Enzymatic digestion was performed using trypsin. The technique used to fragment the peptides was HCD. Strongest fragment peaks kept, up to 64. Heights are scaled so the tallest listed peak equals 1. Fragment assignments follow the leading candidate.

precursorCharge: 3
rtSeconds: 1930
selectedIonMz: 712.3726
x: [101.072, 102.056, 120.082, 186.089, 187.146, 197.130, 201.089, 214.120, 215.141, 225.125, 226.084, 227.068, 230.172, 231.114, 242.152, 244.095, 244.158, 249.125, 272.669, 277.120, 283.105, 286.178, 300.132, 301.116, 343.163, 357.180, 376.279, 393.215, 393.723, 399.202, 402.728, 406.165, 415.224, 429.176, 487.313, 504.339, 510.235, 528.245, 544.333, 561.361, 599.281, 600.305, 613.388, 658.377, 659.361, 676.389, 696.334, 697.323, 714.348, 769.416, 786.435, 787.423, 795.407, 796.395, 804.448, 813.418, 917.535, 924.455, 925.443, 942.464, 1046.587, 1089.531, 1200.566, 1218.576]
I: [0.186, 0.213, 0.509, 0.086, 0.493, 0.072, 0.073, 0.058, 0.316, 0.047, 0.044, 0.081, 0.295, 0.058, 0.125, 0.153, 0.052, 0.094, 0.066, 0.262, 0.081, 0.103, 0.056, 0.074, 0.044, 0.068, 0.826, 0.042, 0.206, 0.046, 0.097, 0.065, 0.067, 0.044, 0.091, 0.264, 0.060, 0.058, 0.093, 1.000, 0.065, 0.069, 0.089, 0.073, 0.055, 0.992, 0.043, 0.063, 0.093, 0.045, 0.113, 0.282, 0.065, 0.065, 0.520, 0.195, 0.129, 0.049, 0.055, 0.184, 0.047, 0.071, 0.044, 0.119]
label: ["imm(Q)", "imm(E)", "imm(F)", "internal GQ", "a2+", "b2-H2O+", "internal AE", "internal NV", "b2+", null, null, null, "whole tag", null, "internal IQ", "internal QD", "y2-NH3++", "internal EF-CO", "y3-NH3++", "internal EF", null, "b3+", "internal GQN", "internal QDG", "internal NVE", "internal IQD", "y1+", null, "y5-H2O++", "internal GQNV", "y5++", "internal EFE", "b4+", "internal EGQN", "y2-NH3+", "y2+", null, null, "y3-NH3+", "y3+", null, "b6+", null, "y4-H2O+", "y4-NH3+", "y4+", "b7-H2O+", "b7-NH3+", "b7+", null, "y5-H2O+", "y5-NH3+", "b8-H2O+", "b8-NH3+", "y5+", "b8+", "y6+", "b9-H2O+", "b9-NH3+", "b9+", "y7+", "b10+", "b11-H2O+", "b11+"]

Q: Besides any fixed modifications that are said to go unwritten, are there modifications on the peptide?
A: Yes, list a TMT 6/10/11-plex tag on K17.

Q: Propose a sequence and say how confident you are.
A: TLAEGQNVEFEIQDGQK(tmt), 99%